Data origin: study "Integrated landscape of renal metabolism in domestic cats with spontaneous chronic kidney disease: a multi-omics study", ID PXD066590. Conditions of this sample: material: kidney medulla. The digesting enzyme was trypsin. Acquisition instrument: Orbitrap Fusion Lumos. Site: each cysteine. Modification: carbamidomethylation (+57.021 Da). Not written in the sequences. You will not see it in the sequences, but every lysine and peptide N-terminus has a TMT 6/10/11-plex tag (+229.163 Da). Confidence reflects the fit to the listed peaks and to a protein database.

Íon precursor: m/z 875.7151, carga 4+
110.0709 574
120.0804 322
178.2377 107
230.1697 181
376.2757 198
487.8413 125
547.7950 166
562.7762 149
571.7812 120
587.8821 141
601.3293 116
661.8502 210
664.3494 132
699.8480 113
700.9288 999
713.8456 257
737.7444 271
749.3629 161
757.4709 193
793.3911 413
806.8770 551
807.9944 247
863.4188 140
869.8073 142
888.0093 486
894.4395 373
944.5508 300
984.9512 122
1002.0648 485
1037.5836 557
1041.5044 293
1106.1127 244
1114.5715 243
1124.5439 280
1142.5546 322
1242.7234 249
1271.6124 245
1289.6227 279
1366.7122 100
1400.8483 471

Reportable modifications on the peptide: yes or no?
No reportable modification.

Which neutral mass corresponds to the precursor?
It is 3498.831 Da, since (m/z − 1.00728) × 4 gives that value.

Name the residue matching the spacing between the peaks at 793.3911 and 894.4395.
Between the peaks lies a gap of 101.0484, matching threonine (T), for which the residue mass is 101.0477.

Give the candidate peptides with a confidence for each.
EFSAETFTFHADLCTLPEAEKQIK
Estimated confidence: almost certain

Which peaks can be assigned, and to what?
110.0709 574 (imm. H)
120.0804 322 (imm. F)
178.2377 107 (?)
230.1697 181 (tag ion)
376.2757 198 (y(1))
487.8413 125 (y(4)(2+))
547.7950 166 (?)
562.7762 149 (?)
571.7812 120 (?)
587.8821 141 (y(6)(2+))
601.3293 116 (?)
661.8502 210 (?)
664.3494 132 (b(4))
699.8480 113 (?)
700.9288 999 (y(8)(2+))
713.8456 257 (b(10)(2+))
737.7444 271 (y(15)(3+))
749.3629 161 (b(11)(2+))
757.4709 193 (y(9)(2+))
793.3911 413 (b(5))
806.8770 551 (b(12)(2+))
807.9944 247 (y(10)(2+))
863.4188 140 (b(13)(2+))
869.8073 142 (?)
888.0093 486 (y(11)(2+))
894.4395 373 (b(6))
944.5508 300 (y(12)(2+))
984.9512 122 (b(15)-18(2+))
1002.0648 485 (y(13)(2+))
1037.5836 557 (y(14)(2+))
1041.5044 293 (b(7))
1106.1127 244 (y(15)(2+))
1114.5715 243 (?)
1124.5439 280 (b(8)-18)
1142.5546 322 (b(8))
1242.7234 249 (?)
1271.6124 245 (b(9)-18)
1289.6227 279 (b(9))
1366.7122 100 (?)
1400.8483 471 (y(8))

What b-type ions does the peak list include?
b4, b5, b6, b7, b8, b9, b10, b11, b12 and b13.

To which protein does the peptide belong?
Albumin (ALB, P49064), residues 525 to 548.

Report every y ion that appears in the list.
y1, y4, y6, y8, y9, y10, y11, y12, y13, y14 and y15.